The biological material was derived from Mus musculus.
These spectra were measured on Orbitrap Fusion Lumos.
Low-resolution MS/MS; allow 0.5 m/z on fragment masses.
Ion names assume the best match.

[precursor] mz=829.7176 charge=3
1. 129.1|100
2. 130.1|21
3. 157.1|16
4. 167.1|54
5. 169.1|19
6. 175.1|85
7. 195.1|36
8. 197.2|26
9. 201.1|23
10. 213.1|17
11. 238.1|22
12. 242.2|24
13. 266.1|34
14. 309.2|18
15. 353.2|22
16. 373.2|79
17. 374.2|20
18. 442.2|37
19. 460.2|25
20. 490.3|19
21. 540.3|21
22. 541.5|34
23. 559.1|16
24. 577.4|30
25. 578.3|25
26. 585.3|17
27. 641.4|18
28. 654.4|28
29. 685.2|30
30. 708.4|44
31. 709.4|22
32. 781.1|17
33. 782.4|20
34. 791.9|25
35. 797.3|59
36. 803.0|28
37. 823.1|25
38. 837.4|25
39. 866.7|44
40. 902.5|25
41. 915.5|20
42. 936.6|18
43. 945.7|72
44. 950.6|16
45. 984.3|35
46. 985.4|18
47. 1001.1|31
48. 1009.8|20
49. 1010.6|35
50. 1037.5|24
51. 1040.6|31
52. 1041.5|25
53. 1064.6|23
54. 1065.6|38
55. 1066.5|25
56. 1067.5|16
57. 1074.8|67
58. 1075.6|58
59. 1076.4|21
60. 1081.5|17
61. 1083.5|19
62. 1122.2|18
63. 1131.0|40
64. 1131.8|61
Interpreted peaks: 157.1 -> y1-H2O+, 175.1 -> y1+, 242.2 -> b2+, 353.2 -> b3-H2O+, 373.2 -> y3+, 374.2 -> y3+ isotope, 442.2 -> y4-H3PO4+, 540.3 -> y4+, 641.4 -> b6-NH3+ or y12-H3PO4++, 654.4 -> y6-H3PO4+, 797.3 -> p-H3PO4+++, 823.1 -> y15-H3PO4++, 866.7 -> y16-H3PO4++, 915.5 -> y16++, 945.7 -> y18-H3PO4++, 1074.8 -> y20-H3PO4++, 1081.5 -> y10-H3PO4+
Hits:
#1 KLEESASFESLSPSSRPDS[Phospho]PTR (80%)
#2 KLEESASFESLS[Phospho]PSSRPDSPTR (10%)
Same sequence; the site is what is uncertain.
Source protein: Adenomatous polyposis coli protein (Apc, Q61315); Species: Mus musculus